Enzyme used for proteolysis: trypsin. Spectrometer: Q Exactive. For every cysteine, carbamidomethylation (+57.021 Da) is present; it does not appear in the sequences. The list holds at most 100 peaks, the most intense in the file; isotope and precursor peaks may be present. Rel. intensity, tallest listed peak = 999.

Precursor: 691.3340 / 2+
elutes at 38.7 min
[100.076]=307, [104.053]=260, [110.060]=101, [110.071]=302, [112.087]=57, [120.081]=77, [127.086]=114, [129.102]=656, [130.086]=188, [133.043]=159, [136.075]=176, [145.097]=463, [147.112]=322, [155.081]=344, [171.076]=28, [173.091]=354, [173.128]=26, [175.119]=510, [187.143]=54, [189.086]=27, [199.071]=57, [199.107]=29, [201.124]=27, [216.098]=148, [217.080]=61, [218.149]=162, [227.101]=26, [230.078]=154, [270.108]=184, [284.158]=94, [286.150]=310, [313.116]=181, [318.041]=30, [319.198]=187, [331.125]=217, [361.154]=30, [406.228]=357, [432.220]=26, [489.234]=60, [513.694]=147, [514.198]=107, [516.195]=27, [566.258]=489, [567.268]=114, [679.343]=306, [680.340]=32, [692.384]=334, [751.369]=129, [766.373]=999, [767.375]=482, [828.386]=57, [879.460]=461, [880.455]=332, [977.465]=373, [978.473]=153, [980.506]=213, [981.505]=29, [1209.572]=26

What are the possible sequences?
ATDNTLSLCSTAK
ID confidence: confident, 99%
Not ruled out: none close

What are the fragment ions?
- 129.102: y1-H2O
- 130.086: y1-NH3
- 133.043: imm C(cam)
- 145.097: a2
- 147.112: y1
- 155.081: b2-H2O
- 171.076: int. ST-H2O
- 173.091: b2
- 189.086: int. ST
- 199.071: int. TD-H2O
- 201.124: y2-NH3
- 216.098: int. NT
- 217.080: int. TD
- 218.149: y2
- 230.078: int. DN
- 270.108: b3-H2O
- 319.198: y3
- 331.125: int. TDN
- 361.154: int. SLC
- 406.228: y4
- 566.258: y5
- 679.343: y6
- 766.373: y7
- 767.375: y7 M+1
- 879.460: y8
- 980.506: y9
- 981.505: y9 M+1
- 1209.572: y11

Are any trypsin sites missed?
Missed cleavages: none.

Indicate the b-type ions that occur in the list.
b2.

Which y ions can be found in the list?
y1, y2, y3, y4, y5, y6, y7, y8, y9 and y11.

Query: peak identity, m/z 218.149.
The annotation at m/z 218.149 is y2, which stands for the last 2 residues (AK), charge 1+.